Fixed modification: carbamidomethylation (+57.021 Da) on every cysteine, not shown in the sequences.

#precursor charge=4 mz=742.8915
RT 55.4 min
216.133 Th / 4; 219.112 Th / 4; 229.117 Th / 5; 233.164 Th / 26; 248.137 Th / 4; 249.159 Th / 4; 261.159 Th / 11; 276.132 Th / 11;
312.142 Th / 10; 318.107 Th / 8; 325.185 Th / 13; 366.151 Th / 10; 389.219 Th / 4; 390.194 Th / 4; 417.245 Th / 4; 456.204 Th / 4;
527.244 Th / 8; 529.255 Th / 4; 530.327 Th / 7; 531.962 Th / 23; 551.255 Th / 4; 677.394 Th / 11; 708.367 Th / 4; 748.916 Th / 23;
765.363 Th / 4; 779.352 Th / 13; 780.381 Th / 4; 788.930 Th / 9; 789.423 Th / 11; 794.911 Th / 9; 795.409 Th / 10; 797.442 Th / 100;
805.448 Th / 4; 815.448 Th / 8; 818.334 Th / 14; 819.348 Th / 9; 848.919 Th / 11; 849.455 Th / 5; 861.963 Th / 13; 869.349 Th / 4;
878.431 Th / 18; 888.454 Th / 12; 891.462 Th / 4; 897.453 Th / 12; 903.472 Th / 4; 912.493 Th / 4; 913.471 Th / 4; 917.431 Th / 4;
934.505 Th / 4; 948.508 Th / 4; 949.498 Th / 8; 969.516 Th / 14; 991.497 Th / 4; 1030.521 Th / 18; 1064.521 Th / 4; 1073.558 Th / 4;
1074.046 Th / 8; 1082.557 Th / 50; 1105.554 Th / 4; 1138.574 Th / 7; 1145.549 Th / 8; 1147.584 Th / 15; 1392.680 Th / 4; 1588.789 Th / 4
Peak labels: internal-SK = 216.133 | a2 = 233.164 | internal-FQ-CO = 248.137 | b2 = 261.159 | internal-FQ = 276.132 | b3 = 389.219 | y13(3+) = 531.962 | y12(2+) = 748.916 | y13-NH3(2+) = 788.930 | y13(2+) = 797.442 | y6 = 815.448 | y14(2+) = 861.963 | y15-H2O(2+) = 903.472 | y15(2+) = 912.493 | y16(2+) = 969.516 | b9 = 1030.521 | y18-H2O(2+) = 1073.558 | y18-NH3(2+) = 1074.046 | y18(2+) = 1082.557 | y19-NH3(2+) = 1138.574
What it could be: {"IFQASKEPENTEPPTVIRDNINWLR picked at isotope +1": "very likely"}
Molecular formula: C132H207N37O41
Theoretical neutral mass: 2966.5250 Da
Protein match: Low-density lipoprotein receptor-related protein 2 (LRP2, P98164)
Organism: Homo sapiens
Residues the ladder does not order: I1-F2, A4-E7, P8-E9, P14-D19, N20-R25

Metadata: The sample is from Homo sapiens. Sample conditions: material: urine; method: MStern blot, Q Exactive, 75 min gradient, DDA. Cleavage enzyme: trypsin. MS/MS fragmentation: HCD.